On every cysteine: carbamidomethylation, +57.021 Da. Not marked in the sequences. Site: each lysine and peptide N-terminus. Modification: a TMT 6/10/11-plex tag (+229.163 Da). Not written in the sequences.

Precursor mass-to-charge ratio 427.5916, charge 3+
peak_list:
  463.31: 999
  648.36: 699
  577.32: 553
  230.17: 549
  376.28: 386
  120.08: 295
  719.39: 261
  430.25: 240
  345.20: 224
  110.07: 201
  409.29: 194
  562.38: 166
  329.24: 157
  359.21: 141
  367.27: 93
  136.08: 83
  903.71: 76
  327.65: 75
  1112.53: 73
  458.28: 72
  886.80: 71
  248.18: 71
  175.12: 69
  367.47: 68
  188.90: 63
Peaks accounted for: 376.28 = y1+, 463.31 = y2+, 562.38 = y3+, 359.21 = b1+, 430.25 = b2+, 577.32 = b3+, 648.36 = b4+, 719.39 = b5+, 120.08 = imm(F), 230.17 = tag ion
Call: EAFAAVSK
P(correct): 99%
Alternative assignments: -
Matched intensity: 73%
Cleavages seen: 7 of 7
Source protein: Carboxypeptidase B2 (CPB2, Q96IY4)
Protein positions: 407-414
Protein's organism: Homo sapiens
Measured neutral mass: 1279.753 Da
Order not fixed by the main ion series: none

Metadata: Sample species: Homo sapiens. Recorded for this sample: material: vitreous humor. Digest: trypsin. Fragmentation by HCD; spectra measured on Orbitrap Exploris 480.